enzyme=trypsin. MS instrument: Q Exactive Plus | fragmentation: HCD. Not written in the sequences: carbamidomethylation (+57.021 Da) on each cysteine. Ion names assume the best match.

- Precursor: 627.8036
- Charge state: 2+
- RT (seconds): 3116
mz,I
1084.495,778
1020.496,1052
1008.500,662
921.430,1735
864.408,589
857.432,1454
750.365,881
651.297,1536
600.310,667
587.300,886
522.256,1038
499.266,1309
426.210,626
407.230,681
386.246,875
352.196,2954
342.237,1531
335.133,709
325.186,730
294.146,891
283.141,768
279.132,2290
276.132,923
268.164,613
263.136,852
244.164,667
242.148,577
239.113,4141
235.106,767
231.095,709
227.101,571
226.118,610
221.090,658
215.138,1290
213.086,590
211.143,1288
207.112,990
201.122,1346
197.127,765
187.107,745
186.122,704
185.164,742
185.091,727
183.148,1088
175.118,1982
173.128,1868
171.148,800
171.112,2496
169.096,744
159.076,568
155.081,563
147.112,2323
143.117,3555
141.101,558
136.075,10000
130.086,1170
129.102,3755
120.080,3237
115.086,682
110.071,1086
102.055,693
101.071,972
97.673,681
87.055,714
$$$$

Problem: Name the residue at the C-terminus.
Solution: Residue: lysine (K).

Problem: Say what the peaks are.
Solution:
147.112 y1
294.146 y2
407.230 y3
522.256 y4
651.297 y5
750.365 y6
864.408 y7
921.430 y8
1084.495 y9
171.112 b2
129.102 y1-H2O
130.086 y1-NH3
587.300 y5-CH4SO
857.432 y8-CH4SO
1020.496 y9-CH4SO
143.117 a2
335.133 int. YGN
87.055 immonium N
102.055 immonium E
136.075 immonium Y

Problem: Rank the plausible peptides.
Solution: {"VAYGNVEDLM[Oxidation]K": "very high"}

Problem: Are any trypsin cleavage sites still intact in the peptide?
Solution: Zero.

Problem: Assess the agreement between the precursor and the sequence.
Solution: From the calculated m/z, 627.8054, an error of -2.8 ppm follows.

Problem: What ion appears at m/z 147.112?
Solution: The peak at m/z 147.112 belongs to y1, i.e. the last residue (K), charge 1+.